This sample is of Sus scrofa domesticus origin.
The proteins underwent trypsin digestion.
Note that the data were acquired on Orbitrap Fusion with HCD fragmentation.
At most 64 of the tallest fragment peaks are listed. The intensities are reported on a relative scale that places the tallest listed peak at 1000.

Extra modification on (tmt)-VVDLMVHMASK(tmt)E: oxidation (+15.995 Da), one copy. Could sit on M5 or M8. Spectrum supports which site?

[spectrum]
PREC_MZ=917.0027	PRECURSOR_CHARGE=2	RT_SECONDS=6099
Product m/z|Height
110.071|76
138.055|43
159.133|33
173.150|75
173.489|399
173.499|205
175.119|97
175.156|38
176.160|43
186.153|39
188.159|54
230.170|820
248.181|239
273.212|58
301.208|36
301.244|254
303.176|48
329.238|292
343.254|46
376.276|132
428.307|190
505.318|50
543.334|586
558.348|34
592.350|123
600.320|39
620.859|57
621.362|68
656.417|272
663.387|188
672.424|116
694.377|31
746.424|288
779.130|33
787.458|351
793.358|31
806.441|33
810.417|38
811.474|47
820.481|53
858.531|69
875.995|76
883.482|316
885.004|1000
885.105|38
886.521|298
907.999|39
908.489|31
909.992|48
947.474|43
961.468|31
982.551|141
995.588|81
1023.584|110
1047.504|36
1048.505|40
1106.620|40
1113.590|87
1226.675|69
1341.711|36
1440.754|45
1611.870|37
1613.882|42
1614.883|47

(tmt)-VVDLMVHM(ox)ASK(tmt)E, with M8 as the site. The assignment to M8 agrees with b5 at 787.458, b6 at 886.521 and b7 at 1023.584, while the assignment to M5 does not.

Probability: 0.99
Assignments:
m/z 110.07: imm. H
m/z 230.17: whole tag
m/z 301.24: a1
m/z 329.24: b1
m/z 428.31: b2
m/z 505.32: y2
m/z 543.33: b3
m/z 592.35: y3
m/z 656.42: b4
m/z 663.39: y4
m/z 746.42: y5-CH4SO
m/z 787.46: b5
m/z 810.42: y5
m/z 858.53: a6
m/z 883.48: y6-CH4SO
m/z 885.00: precursor-CH4SO²⁺
m/z 886.52: b6
m/z 908.00: precursor-H2O²⁺
m/z 908.49: precursor-NH3²⁺
m/z 947.47: y6
m/z 982.55: y7-CH4SO
m/z 995.59: a7
m/z 1023.58: b7
m/z 1106.62: b8-CH4SO
m/z 1113.59: y8-CH4SO
m/z 1226.68: y9-CH4SO
m/z 1341.71: y10-CH4SO